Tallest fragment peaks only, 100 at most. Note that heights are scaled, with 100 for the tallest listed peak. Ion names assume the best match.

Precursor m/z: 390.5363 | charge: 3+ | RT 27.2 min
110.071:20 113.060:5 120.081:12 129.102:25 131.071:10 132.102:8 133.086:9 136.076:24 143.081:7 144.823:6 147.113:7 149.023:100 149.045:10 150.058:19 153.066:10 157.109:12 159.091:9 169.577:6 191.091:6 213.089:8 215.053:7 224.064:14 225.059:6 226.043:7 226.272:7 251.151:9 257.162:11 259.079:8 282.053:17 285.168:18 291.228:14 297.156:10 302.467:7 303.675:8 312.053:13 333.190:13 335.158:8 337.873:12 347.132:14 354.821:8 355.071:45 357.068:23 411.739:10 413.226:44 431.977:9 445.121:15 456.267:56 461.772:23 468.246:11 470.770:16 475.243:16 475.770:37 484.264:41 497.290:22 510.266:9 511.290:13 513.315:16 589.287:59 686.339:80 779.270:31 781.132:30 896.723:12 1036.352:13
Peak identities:
* 475.243 = y3+
* 589.287 = y4+
* 686.339 = y5+
* 285.168 = b2+
* 413.226 = b4+
* 484.264 = b5+
* 335.158 = y5-NH3++
* 456.267 = a5+
* 297.156 = internal AGAP
* 159.091 = imm(W)
Putative IDs:
1. RQAGAPNNRW, 99%
Calculated mass: 1168.5850 Da | Precursor mass error: +1.8 ppm | Explained intensity: 30% | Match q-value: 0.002 | From protein: Krueppel-like factor 4 (KLF4, O43474) | Location: 35-44 | Measured neutral mass: 1168.587 Da

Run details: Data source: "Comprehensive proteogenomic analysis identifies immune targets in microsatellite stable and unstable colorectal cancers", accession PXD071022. This one is from Homo sapiens. Sample conditions: material: primary tumor tissue (colon); clinical group: mucinous adenocarcinoma; extract: HLA class I peptides (W6/32 immunoprecipitation). The peptides under study were measured in the absence of a protease digestion step. Tandem mass spectra were obtained on Orbitrap Ascend.